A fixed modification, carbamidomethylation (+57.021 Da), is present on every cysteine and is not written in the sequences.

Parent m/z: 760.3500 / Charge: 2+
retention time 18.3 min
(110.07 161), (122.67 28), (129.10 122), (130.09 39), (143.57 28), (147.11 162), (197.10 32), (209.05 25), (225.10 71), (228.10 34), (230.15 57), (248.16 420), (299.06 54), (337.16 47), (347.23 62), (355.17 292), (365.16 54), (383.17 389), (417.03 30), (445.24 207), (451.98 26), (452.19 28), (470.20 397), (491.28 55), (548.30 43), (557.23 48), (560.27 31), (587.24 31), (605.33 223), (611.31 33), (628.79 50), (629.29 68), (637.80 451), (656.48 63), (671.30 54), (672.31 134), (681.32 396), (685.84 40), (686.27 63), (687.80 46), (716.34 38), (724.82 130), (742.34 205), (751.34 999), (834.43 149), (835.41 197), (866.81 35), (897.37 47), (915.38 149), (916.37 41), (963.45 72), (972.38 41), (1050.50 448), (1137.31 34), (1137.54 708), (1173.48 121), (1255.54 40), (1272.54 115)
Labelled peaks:
110.07 immonium H
129.10 y1-H2O
130.09 y1-NH3
147.11 y1
197.10 internal SH-CO
225.10 internal SH
228.10 b3-H2O
230.15 y2-H2O
248.16 y2
347.23 y3
355.17 a4
365.16 b4-H2O
383.17 b4
452.19 b5-H2O
470.20 b5
491.28 y5
548.30 y6
557.23 b6
560.27 y12-H2O(2+)
587.24 b13(2+)
605.33 y7
628.79 y13-H2O(2+)
629.29 y13-NH3(2+)
637.80 y13(2+)
672.31 y14-H2O(2+)
681.32 y14(2+)
686.27 b7
724.82 y15(2+)
751.34 prec-H2O(2+)
834.43 y9
897.37 b9-H2O
915.38 b9
1050.50 y11
1137.54 y12
1173.48 b13
1272.54 b14
Proposed sequence: ASSHSSQ(deam)TQGGGSVTK, probability 0.90; else ASSHSSQTQ(deam)GGGSVTK, probability 0.10
These differ only in where the modification sits.
Formula: C59H98N20O27
Calculated monoisotopic mass: 1518.6910 Da
Error: -3.7 ppm
Protein's organism: Homo sapiens
Measured neutral mass: 1518.685 Da
Order not shown by the fragments: T8-Q9, G12-S13

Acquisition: Derived from Homo sapiens. Recorded for this sample: material: glioblastoma cell line cells. Fragmentation type: HCD.